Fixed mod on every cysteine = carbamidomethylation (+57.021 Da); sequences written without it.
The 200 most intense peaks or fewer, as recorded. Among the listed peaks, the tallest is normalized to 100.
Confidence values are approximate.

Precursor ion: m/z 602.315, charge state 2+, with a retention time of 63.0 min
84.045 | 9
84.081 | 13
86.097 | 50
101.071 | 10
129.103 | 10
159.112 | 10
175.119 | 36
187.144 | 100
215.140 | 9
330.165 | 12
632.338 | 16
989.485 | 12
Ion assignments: y1 +R 175.12 | y6 632.34 | y9 +DLE 989.49 | b2 +TL 215.14 | b3 +D 330.17 | a2 187.14 | imm(E-H2O) 84.05 | imm(L/I) 86.10
Best match: TLDLETGLADR (good)
Formula: C50H86N14O20
Share of listed intensity explained: 85%
Backbone bonds with an ion: 4 of 10
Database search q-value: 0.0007
Precursor neutral mass: 1202.615 Da

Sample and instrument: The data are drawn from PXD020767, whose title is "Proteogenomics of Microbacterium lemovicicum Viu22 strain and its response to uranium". In terms of species, the sample is from Microbacterium sp. LEw-1055. Sample details: strain: Viu22. Protein cleavage by trypsin. Acquired on Q Exactive HF.